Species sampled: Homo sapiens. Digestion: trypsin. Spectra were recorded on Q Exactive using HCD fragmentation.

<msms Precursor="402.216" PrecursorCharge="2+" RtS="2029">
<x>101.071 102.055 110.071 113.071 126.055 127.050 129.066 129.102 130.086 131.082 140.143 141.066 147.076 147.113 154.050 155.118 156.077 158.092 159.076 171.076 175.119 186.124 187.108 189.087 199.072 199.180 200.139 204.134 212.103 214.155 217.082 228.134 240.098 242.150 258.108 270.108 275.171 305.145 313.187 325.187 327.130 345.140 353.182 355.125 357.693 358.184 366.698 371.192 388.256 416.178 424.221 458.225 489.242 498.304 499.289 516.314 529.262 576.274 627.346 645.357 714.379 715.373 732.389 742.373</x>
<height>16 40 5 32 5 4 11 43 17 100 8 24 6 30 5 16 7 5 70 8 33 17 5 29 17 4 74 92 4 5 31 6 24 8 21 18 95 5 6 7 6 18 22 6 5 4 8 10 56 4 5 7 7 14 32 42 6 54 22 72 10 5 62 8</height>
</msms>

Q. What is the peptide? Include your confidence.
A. ASEQLAGK, near certain

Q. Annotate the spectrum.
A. 101.071 immonium Q, 102.055 immonium E, 129.066 internal AG, 129.102 y1-H2O, 130.086 y1-NH3, 131.082 a2, 141.066 b2-H2O, 147.113 y1, 159.076 b2, 186.124 y2-H2O, 187.108 y2-NH3, 189.087 internal SE-CO, 199.072 internal SE-H2O, 204.134 y2, 214.155 internal QL-CO, 217.082 internal SE, 240.098 internal EQ-H2O, 242.150 internal QL, 258.108 internal EQ, 270.108 b3-H2O, 275.171 y3, 313.187 internal QLA, 327.130 internal SEQ-H2O, 345.140 internal SEQ, 353.182 internal EQL-H2O, 357.693 y7-H2O 2+, 358.184 y7-NH3 2+, 366.698 y7 2+, 371.192 internal EQL, 388.256 y4, 416.178 b4, 458.225 internal SEQL, 499.289 y5-NH3, 516.314 y5, 529.262 b5, 627.346 y6-H2O, 645.357 y6, 714.379 y7-H2O, 732.389 y7

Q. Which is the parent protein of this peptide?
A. Arginase-1 (ARG1, P05089), residues 76 to 83.

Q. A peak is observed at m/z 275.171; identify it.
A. The signal at m/z 275.171 corresponds to y3, namely the last 3 residues (AGK), charge 1+.

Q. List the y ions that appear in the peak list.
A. y1, y2, y3, y4, y5, y6 and y7.